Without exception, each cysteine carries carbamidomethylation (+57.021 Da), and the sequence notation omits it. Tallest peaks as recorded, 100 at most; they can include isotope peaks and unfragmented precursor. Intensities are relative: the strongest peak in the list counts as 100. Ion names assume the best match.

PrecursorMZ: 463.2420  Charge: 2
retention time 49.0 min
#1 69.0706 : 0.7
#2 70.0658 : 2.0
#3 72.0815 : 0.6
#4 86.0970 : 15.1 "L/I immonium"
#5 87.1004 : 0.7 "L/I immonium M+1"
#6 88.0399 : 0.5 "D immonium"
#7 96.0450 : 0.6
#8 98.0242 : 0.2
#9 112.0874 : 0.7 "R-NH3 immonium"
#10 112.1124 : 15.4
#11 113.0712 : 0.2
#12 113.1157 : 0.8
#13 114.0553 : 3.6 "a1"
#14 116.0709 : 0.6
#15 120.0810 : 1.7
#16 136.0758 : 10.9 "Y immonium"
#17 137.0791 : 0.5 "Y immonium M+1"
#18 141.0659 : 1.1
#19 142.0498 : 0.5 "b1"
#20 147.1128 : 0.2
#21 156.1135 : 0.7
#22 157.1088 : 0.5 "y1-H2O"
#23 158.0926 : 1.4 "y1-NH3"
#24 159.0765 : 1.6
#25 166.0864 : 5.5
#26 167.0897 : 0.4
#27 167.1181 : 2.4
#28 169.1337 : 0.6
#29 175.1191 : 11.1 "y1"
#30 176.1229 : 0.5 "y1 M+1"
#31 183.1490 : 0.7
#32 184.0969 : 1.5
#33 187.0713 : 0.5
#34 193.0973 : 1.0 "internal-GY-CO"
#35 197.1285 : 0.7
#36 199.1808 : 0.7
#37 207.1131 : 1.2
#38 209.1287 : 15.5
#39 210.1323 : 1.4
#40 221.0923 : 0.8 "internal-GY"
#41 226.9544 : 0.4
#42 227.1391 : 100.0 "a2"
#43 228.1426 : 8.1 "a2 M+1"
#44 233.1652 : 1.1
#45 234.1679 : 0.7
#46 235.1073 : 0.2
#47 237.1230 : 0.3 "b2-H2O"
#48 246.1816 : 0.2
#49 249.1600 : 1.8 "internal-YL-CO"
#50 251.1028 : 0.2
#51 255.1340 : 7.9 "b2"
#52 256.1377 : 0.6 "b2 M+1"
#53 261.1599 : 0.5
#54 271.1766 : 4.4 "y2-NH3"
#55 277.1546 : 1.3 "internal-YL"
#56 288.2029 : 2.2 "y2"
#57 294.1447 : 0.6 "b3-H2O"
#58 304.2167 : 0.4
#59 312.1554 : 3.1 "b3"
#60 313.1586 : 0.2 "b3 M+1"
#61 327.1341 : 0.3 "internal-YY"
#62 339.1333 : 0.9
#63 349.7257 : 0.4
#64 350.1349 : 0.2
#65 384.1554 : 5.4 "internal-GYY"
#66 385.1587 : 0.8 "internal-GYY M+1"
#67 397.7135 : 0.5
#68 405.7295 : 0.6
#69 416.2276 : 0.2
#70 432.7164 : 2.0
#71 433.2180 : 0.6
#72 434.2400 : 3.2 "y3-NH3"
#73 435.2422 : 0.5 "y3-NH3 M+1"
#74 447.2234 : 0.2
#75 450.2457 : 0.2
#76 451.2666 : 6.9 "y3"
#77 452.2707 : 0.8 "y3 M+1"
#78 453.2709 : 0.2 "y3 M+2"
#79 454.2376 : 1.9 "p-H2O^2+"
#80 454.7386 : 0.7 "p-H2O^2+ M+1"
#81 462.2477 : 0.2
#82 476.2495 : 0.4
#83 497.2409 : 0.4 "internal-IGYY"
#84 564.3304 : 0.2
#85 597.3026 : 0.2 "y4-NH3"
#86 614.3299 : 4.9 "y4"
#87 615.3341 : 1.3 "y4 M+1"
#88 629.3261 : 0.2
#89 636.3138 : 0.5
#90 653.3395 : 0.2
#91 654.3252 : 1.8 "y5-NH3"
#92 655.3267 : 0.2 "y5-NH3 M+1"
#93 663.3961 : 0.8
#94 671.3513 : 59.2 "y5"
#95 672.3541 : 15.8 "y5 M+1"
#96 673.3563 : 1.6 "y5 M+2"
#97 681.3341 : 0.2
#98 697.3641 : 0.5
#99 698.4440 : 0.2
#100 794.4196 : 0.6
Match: [+26.0157]-DIGYYLR (0.85); alternatively none of these (0.15)
Matched intensity: 80% | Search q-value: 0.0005 | Species: Synechocystis sp. | Neutral mass: 924.469 Da | Order not shown by the fragments: none

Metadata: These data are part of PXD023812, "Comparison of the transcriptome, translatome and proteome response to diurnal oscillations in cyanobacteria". Source organism: Synechocystis sp. PCC 6803 substr. GT-I. Sample details: strain: PCC 6803 substrain GT-I; material: cells; medium: BG-11; setting: turbidostat photobioreactor, artificial day-night light regime, 7% CO2. Digestion: trypsin. Instrument = Q Exactive HF; fragmentation = HCD.